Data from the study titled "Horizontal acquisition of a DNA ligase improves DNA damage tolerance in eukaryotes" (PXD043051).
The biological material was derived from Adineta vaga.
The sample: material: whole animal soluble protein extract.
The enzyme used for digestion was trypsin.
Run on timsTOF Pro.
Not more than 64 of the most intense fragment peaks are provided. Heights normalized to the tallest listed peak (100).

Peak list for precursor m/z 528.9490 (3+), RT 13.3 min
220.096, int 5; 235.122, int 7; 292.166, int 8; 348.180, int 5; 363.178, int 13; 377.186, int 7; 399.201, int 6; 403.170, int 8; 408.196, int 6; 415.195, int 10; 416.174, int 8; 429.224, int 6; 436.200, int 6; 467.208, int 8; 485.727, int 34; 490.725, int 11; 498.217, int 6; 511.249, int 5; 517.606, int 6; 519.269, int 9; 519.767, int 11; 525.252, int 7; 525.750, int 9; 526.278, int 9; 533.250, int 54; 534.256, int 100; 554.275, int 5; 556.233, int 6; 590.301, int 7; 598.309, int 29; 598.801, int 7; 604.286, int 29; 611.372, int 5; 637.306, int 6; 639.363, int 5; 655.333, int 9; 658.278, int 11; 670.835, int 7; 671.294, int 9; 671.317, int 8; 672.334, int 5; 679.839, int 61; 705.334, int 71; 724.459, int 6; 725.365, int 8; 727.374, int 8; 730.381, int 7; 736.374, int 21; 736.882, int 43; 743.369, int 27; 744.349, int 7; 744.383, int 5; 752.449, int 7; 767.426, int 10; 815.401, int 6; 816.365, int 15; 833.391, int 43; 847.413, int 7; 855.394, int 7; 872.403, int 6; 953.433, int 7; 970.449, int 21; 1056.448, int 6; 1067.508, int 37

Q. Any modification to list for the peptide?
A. Yes, specifically carbamidomethylation on C11.

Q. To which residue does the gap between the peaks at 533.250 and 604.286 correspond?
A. Between the peaks lies a gap of 71.036, matching alanine (A), for which the residue mass is 71.037.

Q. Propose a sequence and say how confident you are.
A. {"LLYKPHQTAPC(cam)TR": "99%"}

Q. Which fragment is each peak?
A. 436.200 -> y3 +C(cam)TR, 533.250 -> y4 +P, 604.286 -> y5 +A, 705.334 -> y6 +T, 833.391 -> y7 +Q, 970.449 -> y8 +H, 485.727 -> y8^2, 1067.508 -> y9 +P, 534.256 -> y9^2, 598.309 -> y10^2 +K, 679.839 -> y11^2 +Y, 736.374 -> y12^2 +L, 752.449 -> b6, 655.333 -> b11^2, 816.365 -> y7-NH3, 408.196 -> y7-H2O^2, 953.433 -> y8-NH3, 525.252 -> y9-H2O^2, 525.750 -> y9-NH3^2, 670.835 -> y11-H2O^2, 671.317 -> y11-NH3^2, 727.374 -> y12-H2O^2, 292.166 -> internal YK, 363.178 -> internal PHQ, 526.278 -> internal YKPH

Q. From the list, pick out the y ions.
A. y3, y4, y5, y6, y7, y8, y9, y10, y11 and y12.

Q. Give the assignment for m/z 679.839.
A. The signal at m/z 679.839 corresponds to y11^2, namely the last 11 residues (YKPHQTAPCTR), charge 2+.